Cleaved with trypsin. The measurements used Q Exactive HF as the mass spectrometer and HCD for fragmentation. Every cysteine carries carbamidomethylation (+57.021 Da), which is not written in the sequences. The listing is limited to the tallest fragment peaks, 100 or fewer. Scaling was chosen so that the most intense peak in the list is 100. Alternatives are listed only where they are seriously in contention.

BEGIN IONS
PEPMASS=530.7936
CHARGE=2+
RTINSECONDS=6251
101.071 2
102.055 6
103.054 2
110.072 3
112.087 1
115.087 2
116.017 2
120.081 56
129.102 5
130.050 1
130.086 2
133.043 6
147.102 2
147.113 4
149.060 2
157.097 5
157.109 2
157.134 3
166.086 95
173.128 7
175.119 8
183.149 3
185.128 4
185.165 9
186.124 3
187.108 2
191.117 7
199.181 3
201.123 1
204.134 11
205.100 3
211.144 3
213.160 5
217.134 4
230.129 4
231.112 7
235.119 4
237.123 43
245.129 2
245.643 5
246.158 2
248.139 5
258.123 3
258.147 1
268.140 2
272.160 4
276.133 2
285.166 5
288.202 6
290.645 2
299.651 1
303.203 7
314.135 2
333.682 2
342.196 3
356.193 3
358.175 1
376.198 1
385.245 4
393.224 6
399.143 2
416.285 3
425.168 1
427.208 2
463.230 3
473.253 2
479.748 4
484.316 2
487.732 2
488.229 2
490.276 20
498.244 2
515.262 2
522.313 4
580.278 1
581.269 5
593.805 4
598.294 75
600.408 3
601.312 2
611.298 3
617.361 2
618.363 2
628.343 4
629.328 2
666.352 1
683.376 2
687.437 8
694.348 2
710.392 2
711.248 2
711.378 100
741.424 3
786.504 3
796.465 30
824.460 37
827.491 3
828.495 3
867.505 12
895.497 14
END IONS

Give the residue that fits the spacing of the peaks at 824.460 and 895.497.
Observed 71.037, residue mass 71.037, matched to alanine (A).

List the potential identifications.
RQPTDLIAF [fairly high]

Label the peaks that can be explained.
{"y1": 166.086, "y2": 237.123, "b2": 285.166, "b5": 598.294, "b5^2": 299.651, "b6": 711.378, "b6^2": 356.193, "b7": 824.460, "b8": 895.497, "b2-NH3": 268.140, "b5-H2O": 580.278, "b5-NH3": 581.269, "b5-H2O^2": 290.645, "b6-NH3": 694.348, "a7": 796.465, "a8": 867.505, "internal-IA-CO": 157.134, "internal-IA": 185.128, "internal-PTD": 314.135, "imm(Q)": 101.071, "imm(R-NH3)": 112.087, "imm(F)": 120.081}

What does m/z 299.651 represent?
Ion b5^2 is the peak at m/z 299.651: the first 5 residues (RQPTD), charge 2+.

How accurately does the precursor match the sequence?
Calculation gives m/z 530.7929, hence an error of +1.3 ppm.